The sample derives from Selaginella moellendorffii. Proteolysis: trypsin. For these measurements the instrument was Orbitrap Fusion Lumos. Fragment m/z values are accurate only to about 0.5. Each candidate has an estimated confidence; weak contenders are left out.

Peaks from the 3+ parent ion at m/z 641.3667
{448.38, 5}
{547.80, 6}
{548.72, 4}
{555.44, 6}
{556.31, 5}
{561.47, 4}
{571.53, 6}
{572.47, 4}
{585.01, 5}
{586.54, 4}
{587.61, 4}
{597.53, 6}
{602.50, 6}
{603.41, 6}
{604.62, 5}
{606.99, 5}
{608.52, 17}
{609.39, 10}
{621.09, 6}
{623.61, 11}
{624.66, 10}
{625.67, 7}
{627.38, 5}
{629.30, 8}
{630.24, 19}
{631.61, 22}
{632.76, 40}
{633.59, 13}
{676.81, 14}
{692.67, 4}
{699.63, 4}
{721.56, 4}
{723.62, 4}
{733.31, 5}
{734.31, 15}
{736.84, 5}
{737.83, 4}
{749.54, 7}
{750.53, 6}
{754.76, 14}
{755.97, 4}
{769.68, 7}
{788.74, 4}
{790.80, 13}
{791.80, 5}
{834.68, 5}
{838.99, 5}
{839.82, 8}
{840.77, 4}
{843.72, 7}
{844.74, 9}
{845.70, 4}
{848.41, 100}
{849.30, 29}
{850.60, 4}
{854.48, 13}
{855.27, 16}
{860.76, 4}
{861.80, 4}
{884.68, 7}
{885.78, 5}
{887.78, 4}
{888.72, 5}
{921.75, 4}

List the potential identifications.
VKDLDFAVIATGHGPLLR (prob. 0.99)

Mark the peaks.
y5 555.44, y17+++ 608.52, y13++ 676.81, y14++ 734.31, y7 749.54, y15++ 790.80, y16++ 848.41, y8 850.60